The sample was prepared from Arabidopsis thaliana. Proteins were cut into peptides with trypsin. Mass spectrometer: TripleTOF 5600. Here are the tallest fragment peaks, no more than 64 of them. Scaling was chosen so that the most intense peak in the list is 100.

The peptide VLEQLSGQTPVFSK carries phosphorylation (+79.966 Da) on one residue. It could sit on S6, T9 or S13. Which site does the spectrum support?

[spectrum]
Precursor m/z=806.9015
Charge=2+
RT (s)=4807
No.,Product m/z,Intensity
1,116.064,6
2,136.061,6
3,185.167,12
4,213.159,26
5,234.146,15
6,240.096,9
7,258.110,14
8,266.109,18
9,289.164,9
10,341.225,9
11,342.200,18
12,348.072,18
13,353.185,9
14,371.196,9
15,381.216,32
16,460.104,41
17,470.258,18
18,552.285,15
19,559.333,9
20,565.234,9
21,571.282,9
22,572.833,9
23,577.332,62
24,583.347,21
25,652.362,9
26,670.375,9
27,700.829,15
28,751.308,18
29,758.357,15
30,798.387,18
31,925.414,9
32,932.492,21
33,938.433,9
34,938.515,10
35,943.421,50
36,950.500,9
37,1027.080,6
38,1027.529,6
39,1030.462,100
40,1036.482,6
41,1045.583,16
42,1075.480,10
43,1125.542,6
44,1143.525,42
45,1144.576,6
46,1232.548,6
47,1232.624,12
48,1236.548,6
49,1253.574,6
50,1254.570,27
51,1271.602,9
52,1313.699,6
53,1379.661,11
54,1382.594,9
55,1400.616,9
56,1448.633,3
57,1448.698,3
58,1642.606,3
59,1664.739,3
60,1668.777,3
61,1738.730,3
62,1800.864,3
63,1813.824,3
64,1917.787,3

When tested against b6 at 670.375, y6 at 758.357 and y8 at 943.421, the placement at T9 holds and the placement at S6 does not. Compatible with y2 at 234.146, y3 at 381.216 and y5 at 577.332: T9. Not compatible: S13. The modification resides on T9; written in full, VLEQLSGQT(+79.97)PVFSK.

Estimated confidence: high
Fragment annotation: 1030.462 -> y9 | 577.332 -> y5 | 943.421 -> y8 | 1143.525 -> y10 | 381.216 -> y3 | 1254.570 -> y11-NH3 | 213.159 -> b2 | 583.347 -> b5 | 932.492 -> y9-H3PO4 | 798.387 -> p-NH3++ | 342.200 -> b3 | 470.258 -> b4 | 1045.583 -> y10-H3PO4 | 234.146 -> y2 | 700.829 -> y12++ | 758.357 -> y6 | 258.110 -> int EQ | 185.167 -> a2 | 1379.661 -> b12 | 670.375 -> b6 | 925.414 -> y8-H2O | 1271.602 -> y11 | 240.096 -> int EQ-H2O | 559.333 -> y5-H2O | 652.362 -> b6-H2O | 1036.482 -> b9 | 1125.542 -> y10-H2O | 1253.574 -> y11-H2O | 1448.698 -> b13-H2O